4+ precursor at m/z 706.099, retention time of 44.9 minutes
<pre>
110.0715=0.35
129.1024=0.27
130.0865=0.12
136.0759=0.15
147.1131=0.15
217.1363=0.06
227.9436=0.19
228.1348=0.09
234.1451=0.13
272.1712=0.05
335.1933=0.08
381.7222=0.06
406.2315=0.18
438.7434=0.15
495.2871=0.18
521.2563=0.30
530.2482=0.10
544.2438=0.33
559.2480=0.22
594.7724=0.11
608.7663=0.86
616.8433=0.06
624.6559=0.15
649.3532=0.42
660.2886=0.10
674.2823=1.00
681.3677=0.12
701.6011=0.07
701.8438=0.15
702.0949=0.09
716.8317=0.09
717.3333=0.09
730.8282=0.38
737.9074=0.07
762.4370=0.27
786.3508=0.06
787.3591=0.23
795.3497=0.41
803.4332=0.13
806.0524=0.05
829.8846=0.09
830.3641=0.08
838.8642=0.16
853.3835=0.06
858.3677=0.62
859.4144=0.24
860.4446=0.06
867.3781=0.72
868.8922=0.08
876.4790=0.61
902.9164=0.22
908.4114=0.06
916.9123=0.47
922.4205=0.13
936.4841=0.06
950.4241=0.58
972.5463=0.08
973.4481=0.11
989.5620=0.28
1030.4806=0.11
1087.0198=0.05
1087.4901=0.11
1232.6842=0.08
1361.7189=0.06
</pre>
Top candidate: TREGN(deam)DLYHEMIESGVINLKDATSK
ID confidence: probable
Modified residues: deamidation on N5
Calculated monoisotopic mass: 2820.3600 Da
Share of listed intensity explained: 86%
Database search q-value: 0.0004
Observed mass: 2820.367 Da
Stretches of unproven order: T1-N5
Interpreted peaks: 110.0715 [imm H], 129.1024 [y1-H2O], 130.0865 [y1-NH3], 136.0759 [imm Y], 147.1131 [y1], 228.1348 [int. IN], 234.1451 [y2], 335.1933 [y3], 381.7222 [y7++], 406.2315 [y4], 438.7434 [y8++], 495.2871 [y9++], 521.2563 [y5], 544.2438 [b9++], 559.2480 [b5], 608.7663 [b10++], 616.8433 [y12++], 624.6559 [y17+++], 649.3532 [y6], 674.2823 [b6], 681.3677 [y13++], 701.6011 [p-H2O++++], 701.8438 [p-NH3++++], 702.0949 [p-NH3++++ isotope], 730.8282 [b12++], 737.9074 [y14++], 762.4370 [y7], 786.3508 [b13-H2O++], 787.3591 [b7], 795.3497 [b13++], 803.4332 [y15++], 806.0524 [b21+++], 838.8642 [b14++], 858.3677 [b15-H2O++], 867.3781 [b15++], 876.4790 [y8], 916.9123 [b16++], 936.4841 [y17++], 950.4241 [b8], 972.5463 [y9-NH3], 973.4481 [b17++], 989.5620 [y9], 1030.4806 [b18++], 1087.0198 [b19++], 1087.4901 [b9], 1232.6842 [y12], 1361.7189 [y13]

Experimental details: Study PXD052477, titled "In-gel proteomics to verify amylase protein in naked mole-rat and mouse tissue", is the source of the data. Organisms in this study: Mus musculus and Heterocephalus glaber. The study asks how naked mole-rat hearts handle glycogen under anoxia and whether amylase protein is present in naked mole-rat and mouse organs. Heart, liver and brain homogenates from both species were separated by SDS-PAGE, and bands in the expected amylase size ranges were excised and analysed by proteomics to verify amylase. Protease: trypsin. Peptides were fragmented with HCD and the spectra were recorded on Orbitrap Exploris 480.